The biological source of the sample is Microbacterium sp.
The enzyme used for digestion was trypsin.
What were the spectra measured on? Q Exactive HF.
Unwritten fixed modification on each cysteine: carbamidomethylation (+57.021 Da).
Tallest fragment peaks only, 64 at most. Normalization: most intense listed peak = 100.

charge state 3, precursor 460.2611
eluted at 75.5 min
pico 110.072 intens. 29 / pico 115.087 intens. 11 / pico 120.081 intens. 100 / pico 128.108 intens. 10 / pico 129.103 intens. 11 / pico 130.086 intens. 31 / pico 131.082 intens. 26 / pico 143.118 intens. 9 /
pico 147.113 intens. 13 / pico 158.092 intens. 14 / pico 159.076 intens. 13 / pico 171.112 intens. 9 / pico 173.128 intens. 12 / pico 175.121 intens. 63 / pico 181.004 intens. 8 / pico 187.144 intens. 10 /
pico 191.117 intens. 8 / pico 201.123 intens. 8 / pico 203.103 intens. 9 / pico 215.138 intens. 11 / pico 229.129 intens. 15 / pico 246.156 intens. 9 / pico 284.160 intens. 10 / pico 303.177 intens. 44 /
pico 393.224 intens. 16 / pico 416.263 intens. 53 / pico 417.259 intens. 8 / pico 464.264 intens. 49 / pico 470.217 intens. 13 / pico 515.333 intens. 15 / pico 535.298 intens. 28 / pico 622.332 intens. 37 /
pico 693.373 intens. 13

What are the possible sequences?
* TTVTLGLASAAFAR, very high, 99%

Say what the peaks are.
imm F = 120.081 | int(AS-CO) = 131.082 | int(LG-CO) = 143.118 | y1-NH3 = 158.092 | int(AS) = 159.076 | int(LG) = 171.112 | int(TV-CO) = 173.128 | y1 = 175.121 | int(TL-CO) = 187.144 | int(TV) = 201.123 | b2 = 203.103 | int(TL) = 215.138 | y2-NH3 = 229.129 | y2 = 246.156 | b3-H2O = 284.160 | y3 = 393.224 | y4 = 464.264 | y5 = 535.298 | y6 = 622.332 | y7 = 693.373
Further peaks fit a co-eluting peptide: NAHFFFTVLGAR/3 at m/z 460.58, with y3 = 303.177 | y4 = 416.263 | b4 = 470.217 | y5 = 515.333